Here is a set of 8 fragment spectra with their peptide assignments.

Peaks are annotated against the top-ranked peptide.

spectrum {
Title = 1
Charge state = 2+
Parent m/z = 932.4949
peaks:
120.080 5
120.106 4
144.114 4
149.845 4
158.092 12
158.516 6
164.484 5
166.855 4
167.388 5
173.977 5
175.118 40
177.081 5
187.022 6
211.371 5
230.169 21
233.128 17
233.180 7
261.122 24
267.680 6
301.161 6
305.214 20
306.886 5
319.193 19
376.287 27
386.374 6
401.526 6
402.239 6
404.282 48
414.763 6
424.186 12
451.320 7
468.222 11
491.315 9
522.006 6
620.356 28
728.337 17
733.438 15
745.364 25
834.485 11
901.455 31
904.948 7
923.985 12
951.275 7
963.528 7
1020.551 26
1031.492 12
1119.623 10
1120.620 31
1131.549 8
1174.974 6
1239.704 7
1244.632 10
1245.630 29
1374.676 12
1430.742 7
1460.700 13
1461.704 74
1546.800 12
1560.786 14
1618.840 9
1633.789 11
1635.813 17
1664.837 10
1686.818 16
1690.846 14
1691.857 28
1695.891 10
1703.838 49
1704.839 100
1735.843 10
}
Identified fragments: 175.118 = y1 +R, 745.364 = y5, 901.455 = y7 +GV, 1131.549 = y9 +TE, 1244.632 = y10 +L, 1460.700 = y12 +SE, 404.282 = b1 +(tmtpro)-V, 491.315 = b2 +S, 620.356 = b3 +E, 733.438 = b4 +L, 834.485 = b5 +T, 963.528 = b6 +E, 1020.551 = b7 +G, 1119.623 = b8 +V, 158.092 = y1-NH3, 468.222 = y3-NH3, 728.337 = y5-NH3, 376.287 = a1, 923.985 = precursor-NH3^2+, 424.186 = int. PYY, 120.080 = imm(F), 305.214 = cleaved tag
Peptide call: (tmtpro)-VSELTEGVPYYFR (99%)
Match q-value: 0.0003
Protein match: Titin (Ttn, A2ASS6)
Protein positions: 30298-30310

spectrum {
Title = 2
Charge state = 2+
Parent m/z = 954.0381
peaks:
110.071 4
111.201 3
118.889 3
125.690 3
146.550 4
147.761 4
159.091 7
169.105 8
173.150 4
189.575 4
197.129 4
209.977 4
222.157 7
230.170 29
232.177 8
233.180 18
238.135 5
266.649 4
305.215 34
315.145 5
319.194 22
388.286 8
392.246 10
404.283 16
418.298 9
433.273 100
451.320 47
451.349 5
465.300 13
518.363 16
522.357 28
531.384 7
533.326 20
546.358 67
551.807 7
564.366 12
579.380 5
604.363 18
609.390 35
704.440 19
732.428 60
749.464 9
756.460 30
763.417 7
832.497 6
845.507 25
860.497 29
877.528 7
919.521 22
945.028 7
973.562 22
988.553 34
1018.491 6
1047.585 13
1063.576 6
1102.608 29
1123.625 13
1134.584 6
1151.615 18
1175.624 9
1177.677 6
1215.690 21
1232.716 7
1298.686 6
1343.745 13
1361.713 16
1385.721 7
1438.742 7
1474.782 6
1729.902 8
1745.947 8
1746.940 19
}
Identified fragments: 451.320 = y1 +K(tmtpro), 522.357 = y2 +A, 609.390 = y3 +S, 756.460 = y4 +F, 919.521 = y5 +Y, 1047.585 = y6 +Q, 1361.713 = y8 +WQ, 433.273 = b1 +(tmtpro)-Q, 546.358 = b2 +I, 732.428 = b3 +W, 860.497 = b4 +Q, 988.553 = b5 +Q, 1151.615 = b6 +Y, 1298.686 = b7 +F, 1385.721 = b8 +S, 1134.584 = b6-NH3, 1438.742 = b9-H2O, 518.363 = a2, 704.440 = a3, 832.497 = a4, 1123.625 = a6, 945.028 = precursor-H2O^2+, 315.145 = int. WQ, 159.091 = imm(W), 305.215 = cleaved tag
Peptide call: (tmtpro)-QIWQQYFSAK(tmtpro) (99%)
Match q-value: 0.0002
Protein match: ATP synthase mitochondrial F1 complex assembly factor 1 (Atpaf1, Q811I0)
Protein positions: 159-168

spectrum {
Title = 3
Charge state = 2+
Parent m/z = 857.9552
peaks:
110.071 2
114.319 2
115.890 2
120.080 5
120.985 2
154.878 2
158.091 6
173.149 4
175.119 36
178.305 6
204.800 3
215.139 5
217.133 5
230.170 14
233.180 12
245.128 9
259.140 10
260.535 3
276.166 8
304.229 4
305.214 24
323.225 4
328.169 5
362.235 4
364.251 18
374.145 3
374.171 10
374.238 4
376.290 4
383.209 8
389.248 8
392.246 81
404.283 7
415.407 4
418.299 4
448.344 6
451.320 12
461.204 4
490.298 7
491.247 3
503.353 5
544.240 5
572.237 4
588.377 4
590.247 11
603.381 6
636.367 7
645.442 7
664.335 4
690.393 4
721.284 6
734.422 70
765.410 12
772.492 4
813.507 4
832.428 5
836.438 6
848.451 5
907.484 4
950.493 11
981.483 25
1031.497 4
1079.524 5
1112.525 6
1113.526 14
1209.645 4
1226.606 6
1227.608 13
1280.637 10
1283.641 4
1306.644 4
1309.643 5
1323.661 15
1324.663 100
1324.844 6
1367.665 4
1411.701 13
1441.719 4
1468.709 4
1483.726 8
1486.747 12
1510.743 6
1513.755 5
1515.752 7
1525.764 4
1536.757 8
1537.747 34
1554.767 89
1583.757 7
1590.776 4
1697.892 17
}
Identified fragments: 175.119 = y1 +R, 276.166 = y2 +T, 389.248 = y3 +L, 490.298 = y4 +T, 603.381 = y5 +L, 734.422 = y6 +M, 950.493 = y8 +TD, 1226.606 = y10 +FE, 1323.661 = y11 +P, 392.246 = b1 +(tmtpro)-S, 636.367 = b3 +PF, 765.410 = b4 +E, 981.483 = b6 +TD, 1112.525 = b7 +M, 158.091 = y1-NH3, 259.140 = y2-NH3, 832.428 = y7-NH3, 1306.644 = y11-NH3, 848.451 = b5-H2O, 364.251 = a1, 374.171 = int. PFE, 461.204 = int. TDML, 590.247 = int. PFETD, 721.284 = int. PFETDM, 120.080 = imm(F), 305.214 = cleaved tag
Peptide call: (tmtpro)-SPFETDMLTLTR (99%)
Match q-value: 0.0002
Protein match: Fructose-1,6-bisphosphatase isozyme 2 (Fbp2, P70695)
Protein positions: 5-16

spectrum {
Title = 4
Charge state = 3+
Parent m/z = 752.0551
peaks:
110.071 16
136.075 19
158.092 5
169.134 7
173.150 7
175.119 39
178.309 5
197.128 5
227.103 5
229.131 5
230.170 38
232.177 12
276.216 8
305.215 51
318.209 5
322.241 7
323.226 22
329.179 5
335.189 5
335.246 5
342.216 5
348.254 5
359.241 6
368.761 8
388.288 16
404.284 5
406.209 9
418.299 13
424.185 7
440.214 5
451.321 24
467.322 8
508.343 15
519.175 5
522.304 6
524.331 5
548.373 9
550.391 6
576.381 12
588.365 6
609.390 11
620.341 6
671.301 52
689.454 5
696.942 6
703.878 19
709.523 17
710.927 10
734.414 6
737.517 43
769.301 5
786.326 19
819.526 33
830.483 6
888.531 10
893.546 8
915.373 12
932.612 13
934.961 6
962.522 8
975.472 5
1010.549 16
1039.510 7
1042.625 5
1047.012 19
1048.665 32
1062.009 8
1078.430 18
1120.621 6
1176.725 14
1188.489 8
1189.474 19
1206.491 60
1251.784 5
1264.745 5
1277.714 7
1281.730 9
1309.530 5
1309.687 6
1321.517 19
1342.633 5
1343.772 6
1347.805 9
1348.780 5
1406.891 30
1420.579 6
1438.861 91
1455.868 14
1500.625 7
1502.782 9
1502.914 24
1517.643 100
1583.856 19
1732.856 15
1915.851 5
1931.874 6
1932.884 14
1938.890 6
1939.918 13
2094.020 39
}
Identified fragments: 175.119 = y1 +R, 359.241 = y3 +LA, 522.304 = y4 +Y, 671.301 = y5 +C[+45.9877], 786.326 = y6 +D, 915.373 = y7 +E, 1078.430 = y8 +Y, 1206.491 = y9 +Q, 1321.517 = y10 +D, 1420.579 = y11 +V, 1517.643 = y12 +P, 737.517 = b1 +[+304.2071]-K[+304.2071], 467.322 = b3^2+ +PV, 1048.665 = b4 +D, 1176.725 = b5 +Q, 1583.856 = b8 +YED, 1732.856 = b9 +C[+45.9877], 158.092 = y1-NH3, 229.131 = y2-NH3, 342.216 = y3-NH3, 769.301 = y6-NH3, 1188.489 = y9-H2O, 1189.474 = y9-NH3, 1500.625 = y12-NH3, 709.523 = a1, 440.214 = int. PVDQ, 136.075 = imm(Y), 305.215 = cleaved tag
Peptide call: [+304.2071]-K[+304.2071]PVDQYEDC[+45.9877]YLAR (90%)
Protein match: Serotransferrin (Tf, Q921I1)
Protein positions: 252-264

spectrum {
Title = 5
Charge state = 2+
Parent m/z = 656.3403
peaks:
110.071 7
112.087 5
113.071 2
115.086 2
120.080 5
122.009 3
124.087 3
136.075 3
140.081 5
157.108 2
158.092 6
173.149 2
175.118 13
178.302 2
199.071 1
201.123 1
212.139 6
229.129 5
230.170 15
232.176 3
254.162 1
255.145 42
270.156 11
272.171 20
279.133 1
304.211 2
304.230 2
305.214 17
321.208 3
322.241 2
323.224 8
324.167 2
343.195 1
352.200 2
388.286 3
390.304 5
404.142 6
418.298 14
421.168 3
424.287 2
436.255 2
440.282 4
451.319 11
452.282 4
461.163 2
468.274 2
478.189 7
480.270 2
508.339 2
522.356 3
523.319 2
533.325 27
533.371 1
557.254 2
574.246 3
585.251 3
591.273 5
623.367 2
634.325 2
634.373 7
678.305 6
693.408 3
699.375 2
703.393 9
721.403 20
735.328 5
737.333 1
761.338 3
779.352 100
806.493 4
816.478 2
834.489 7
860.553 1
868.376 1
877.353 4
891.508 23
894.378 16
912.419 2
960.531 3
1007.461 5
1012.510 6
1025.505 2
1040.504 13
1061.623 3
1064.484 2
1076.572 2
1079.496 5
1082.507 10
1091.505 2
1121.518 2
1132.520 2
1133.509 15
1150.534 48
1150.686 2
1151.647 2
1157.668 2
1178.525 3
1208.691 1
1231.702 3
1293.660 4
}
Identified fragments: 175.118 = y1 +R, 272.171 = y2 +P, 421.168 = y3 +C[+45.9877], 478.189 = y4 +G, 591.273 = y5 +L, 678.305 = y6 +S, 779.352 = y7 +T, 894.378 = y8 +D, 418.298 = b1 +[+304.2071]-L, 533.325 = b2 +D, 634.373 = b3 +T, 721.403 = b4 +S, 834.489 = b5 +L, 891.508 = b6 +G, 1040.504 = b7 +C[+45.9877], 157.108 = y1-H2O, 158.092 = y1-NH3, 254.162 = y2-H2O, 255.145 = y2-NH3, 404.142 = y3-NH3, 461.163 = y4-NH3, 574.246 = y5-NH3, 761.338 = y7-H2O, 877.353 = y8-NH3, 703.393 = b4-H2O, 816.478 = b5-H2O, 390.304 = a1, 693.408 = a4, 806.493 = a5, 1012.510 = a7, 201.123 = int. SL, 112.087 = imm(R-NH3), 305.214 = cleaved tag
Peptide call: [+304.2071]-LDTSLGC[+45.9877]PR (90%)
Protein match: Methionine-R-sulfoxide reductase B2, mitochondrial (Msrb2, Q78J03)
Protein positions: 126-134

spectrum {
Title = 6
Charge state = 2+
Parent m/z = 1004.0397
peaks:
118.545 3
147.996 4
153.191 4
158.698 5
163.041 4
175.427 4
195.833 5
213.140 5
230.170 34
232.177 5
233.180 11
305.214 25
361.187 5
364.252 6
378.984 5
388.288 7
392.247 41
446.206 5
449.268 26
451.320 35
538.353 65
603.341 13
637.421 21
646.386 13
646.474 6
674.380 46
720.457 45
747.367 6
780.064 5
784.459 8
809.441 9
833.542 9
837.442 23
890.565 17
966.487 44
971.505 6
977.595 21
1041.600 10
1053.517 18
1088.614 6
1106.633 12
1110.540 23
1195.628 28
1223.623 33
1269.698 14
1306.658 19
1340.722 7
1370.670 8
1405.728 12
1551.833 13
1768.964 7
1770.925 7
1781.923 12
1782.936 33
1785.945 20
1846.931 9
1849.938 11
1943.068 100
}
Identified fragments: 451.320 = y1 +K(tmtpro), 538.353 = y2 +S, 637.421 = y3 +V, 784.459 = y4 +M(ox), 1041.600 = y7 +SGI, 392.247 = b1 +(tmtpro)-S, 449.268 = b2 +G, 603.341 = b4 +PG, 674.380 = b5 +A, 837.442 = b6 +Y, 966.487 = b7 +E, 1053.517 = b8 +S, 1110.540 = b9 +G, 1223.623 = b10 +I, 1370.670 = b11 +M(ox), 720.457 = y4-CH4SO, 833.542 = y5-CH4SO, 890.565 = y6-CH4SO, 977.595 = y7-CH4SO, 1106.633 = y8-CH4SO, 1269.698 = y9-CH4SO, 1551.833 = y13-CH4SO, 1306.658 = b11-CH4SO, 1405.728 = b12-CH4SO, 364.252 = a1, 646.386 = a5, 1195.628 = a10, 305.214 = cleaved tag
Peptide call: (tmtpro)-SGPGAYESGIM(ox)VSK(tmtpro) (99%)
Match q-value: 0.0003
Protein match: Voltage-dependent calcium channel subunit alpha-2/delta-1 (Cacna2d1, O08532)
Protein positions: 783-796

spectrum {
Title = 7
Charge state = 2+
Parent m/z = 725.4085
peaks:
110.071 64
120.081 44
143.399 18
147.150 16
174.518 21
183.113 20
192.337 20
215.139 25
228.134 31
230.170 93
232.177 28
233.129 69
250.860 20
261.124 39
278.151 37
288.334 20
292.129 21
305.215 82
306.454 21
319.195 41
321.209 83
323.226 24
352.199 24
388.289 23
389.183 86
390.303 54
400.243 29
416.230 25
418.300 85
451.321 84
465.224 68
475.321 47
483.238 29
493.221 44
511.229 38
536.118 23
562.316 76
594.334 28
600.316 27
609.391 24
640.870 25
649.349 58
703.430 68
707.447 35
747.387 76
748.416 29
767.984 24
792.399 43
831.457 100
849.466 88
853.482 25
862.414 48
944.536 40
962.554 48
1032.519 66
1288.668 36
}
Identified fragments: 451.321 = y1 +K[+304.2071], 600.316 = y2 +C[+45.9877], 747.387 = y3 +F, 862.414 = y4 +D, 1032.519 = y6 +GL, 418.300 = b1 +[+304.2071]-I, 475.321 = b2 +G, 703.430 = b4 +LD, 390.303 = a1, 120.081 = imm(F), 305.215 = cleaved tag
Peptide call: [+304.2071]-IGLDFC[+45.9877]K[+304.2071] (90%)

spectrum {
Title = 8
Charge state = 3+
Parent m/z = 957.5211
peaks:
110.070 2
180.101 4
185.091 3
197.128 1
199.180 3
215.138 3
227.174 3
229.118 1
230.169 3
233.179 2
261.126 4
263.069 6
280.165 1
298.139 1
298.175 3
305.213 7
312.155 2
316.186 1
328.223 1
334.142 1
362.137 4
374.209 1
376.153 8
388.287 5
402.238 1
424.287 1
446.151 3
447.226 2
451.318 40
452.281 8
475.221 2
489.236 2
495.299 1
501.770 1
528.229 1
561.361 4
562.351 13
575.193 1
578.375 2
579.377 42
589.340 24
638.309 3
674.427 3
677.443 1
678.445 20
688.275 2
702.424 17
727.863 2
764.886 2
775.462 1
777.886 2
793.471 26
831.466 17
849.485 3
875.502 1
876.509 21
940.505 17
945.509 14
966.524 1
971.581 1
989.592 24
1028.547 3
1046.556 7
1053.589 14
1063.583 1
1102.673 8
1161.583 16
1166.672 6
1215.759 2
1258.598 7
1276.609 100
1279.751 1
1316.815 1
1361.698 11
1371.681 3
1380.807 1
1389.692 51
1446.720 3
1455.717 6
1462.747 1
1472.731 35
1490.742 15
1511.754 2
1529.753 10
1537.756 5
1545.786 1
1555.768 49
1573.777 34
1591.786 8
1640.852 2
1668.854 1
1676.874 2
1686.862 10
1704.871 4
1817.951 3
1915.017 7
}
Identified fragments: 451.318 = y1 +K(tmtpro), 579.377 = y2 +Q, 678.445 = y3 +V, 793.471 = y4 +D, 940.505 = y5 +M(ox), 1053.589 = y6 +I, 1166.672 = y7 +I, 1279.751 = y8 +L, 1380.807 = y9 +T, 452.281 = b1 +(tmtpro)-F, 589.340 = b2 +H, 702.424 = b3 +I, 831.466 = b4 +E, 945.509 = b5 +N, 1046.556 = b6 +T, 1161.583 = b7 +D, 1276.609 = b8 +D, 1389.692 = b9 +L, 1490.742 = b10 +T, 1591.786 = b11 +T, 1704.871 = b12 +L, 1817.951 = b13 +I, 562.351 = y2-NH3, 775.462 = y4-H2O, 876.509 = y5-CH4SO, 989.592 = y6-CH4SO, 1102.673 = y7-CH4SO, 1215.759 = y8-CH4SO, 1316.815 = y9-CH4SO, 1028.547 = b6-H2O, 1258.598 = b8-H2O, 1371.681 = b9-H2O, 1472.731 = b10-H2O, 1573.777 = b11-H2O, 1686.862 = b12-H2O, 424.287 = a1, 674.427 = a3, 1361.698 = a9, 1462.747 = a10, 1676.874 = a12, 197.128 = int. LT-H2O, 199.180 = int. LI-CO, 215.138 = int. LT, 227.174 = int. LI, 229.118 = int. DL, 261.126 = int. IM(ox), 263.069 = int. M(ox)D, 298.175 = int. LTT-H2O, 316.186 = int. LTT, 328.223 = int. TLI, 362.137 = int. M(ox)DV, 374.209 = int. IIM(ox), 376.153 = int. IM(ox)D, 446.151 = int. NTDD, 475.221 = int. IM(ox)DV, 489.236 = int. IIM(ox)D, 110.070 = imm(H), 305.213 = cleaved tag
Peptide call: (tmtpro)-FHIENTDDLTTLIIM(ox)DVQK(tmtpro) (99%)
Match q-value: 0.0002
Protein match: Titin (Ttn, A2ASS6)
Protein positions: 35167-35185

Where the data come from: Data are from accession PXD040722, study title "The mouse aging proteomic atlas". The sample was taken from Mus musculus. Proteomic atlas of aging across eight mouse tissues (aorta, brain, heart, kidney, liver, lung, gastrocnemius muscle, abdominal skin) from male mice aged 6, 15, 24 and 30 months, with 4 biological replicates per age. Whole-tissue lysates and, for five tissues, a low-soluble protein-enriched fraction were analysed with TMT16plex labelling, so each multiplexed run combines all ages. The sample was digested using trypsin. Spectrometer: Orbitrap Fusion Lumos.